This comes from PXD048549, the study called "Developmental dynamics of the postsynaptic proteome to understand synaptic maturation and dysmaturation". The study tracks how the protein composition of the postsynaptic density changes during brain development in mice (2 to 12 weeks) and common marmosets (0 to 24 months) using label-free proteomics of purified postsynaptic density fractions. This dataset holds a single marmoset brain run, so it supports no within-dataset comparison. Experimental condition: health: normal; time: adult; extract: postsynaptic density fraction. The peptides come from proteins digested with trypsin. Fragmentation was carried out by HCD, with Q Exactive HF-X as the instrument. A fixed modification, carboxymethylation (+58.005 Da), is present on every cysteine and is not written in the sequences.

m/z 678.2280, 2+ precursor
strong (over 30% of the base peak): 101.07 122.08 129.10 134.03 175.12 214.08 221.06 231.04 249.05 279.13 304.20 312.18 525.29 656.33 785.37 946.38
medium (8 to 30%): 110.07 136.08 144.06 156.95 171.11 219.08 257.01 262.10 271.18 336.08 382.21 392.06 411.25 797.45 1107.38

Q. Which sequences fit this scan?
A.
1. CSCCEMNVHR (confidence 0.99)

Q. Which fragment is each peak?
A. 110.07 -> H immonium, 134.03 -> a1, 175.12 -> y1, 221.06 -> a2, 231.04 -> b2-H2O, 249.05 -> b2, 312.18 -> y2, 392.06 -> b3-H2O, 411.25 -> y3, 525.29 -> y4, 656.33 -> y5, 785.37 -> y6, 946.38 -> y7, 1107.38 -> y8

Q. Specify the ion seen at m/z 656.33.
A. The ion y5 gives the peak at m/z 656.33; it corresponds to the last 5 residues (MNVHR), charge 1+.

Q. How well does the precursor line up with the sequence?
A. The theoretical value, m/z 678.2278, yields a relative error of +0.3 ppm.